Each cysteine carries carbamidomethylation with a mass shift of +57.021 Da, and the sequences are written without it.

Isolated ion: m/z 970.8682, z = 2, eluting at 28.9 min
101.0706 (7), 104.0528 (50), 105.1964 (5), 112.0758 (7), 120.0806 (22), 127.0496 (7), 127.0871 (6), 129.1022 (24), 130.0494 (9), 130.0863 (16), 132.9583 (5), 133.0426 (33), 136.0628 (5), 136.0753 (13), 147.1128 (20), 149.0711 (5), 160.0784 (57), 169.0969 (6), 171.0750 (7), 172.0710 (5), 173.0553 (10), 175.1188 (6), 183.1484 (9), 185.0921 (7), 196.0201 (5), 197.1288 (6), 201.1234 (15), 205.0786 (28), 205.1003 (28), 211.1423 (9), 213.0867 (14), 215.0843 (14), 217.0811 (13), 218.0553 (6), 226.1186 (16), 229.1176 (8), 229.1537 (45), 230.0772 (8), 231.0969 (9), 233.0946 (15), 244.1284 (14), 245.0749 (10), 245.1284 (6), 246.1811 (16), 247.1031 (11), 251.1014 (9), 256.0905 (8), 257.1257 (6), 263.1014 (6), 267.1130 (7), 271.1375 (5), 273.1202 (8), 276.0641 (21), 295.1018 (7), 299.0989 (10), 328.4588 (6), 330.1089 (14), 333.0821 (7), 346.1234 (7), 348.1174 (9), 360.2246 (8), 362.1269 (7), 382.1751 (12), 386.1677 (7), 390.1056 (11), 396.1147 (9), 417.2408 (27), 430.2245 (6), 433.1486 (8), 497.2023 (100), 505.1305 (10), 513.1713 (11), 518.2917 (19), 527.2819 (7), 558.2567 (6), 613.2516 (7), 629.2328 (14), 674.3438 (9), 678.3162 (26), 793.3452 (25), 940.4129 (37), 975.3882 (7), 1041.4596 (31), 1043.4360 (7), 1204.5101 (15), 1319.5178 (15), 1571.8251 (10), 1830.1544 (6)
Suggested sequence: MTDGGCDYTFDCTGNVK
Confidence: confident, 99%
PTMs: only the fixed ones
Calculated mass: 1939.7386 Da
Precursor error: -8.7 ppm
Explained intensity: 45%
Backbone bonds with an ion: 12 of 16
Precursor neutral mass: 1939.722 Da
Termini: one end was not made by the enzyme
Order not fixed by the main ion series: M1-T2, G4-D7
Annotation:
y1 147.11
y2 246.18
y3 360.22
y4 417.24
y5 518.29
y6 678.32
y7 793.35
y8 940.41
y9 1041.46
y10 1204.51
b2 233.09
b3 348.12
y1-H2O 129.10
y1-NH3 130.09
y2-NH3 229.15
b2-H2O 215.08
b3-H2O 330.11
a2 205.10
int DGG 230.08
int GNV 271.14
int GCD 333.08
int DGGC 390.11
int CTGN 433.15
Imm-M 104.05
Imm-F 120.08
Imm-C(cam) 133.04
Imm-Y 136.08

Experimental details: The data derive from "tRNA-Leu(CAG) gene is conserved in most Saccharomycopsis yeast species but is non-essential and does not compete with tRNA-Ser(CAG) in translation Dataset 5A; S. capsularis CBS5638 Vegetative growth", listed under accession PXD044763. The sample was prepared from Saccharomycopsis capsularis. Experimental condition: strain: CBS5638; material: cells; time: 3 days (vegetative growth); medium: YPD agar. Proteins were subjected to digestion with trypsin. Acquisition: HCD on Q Exactive.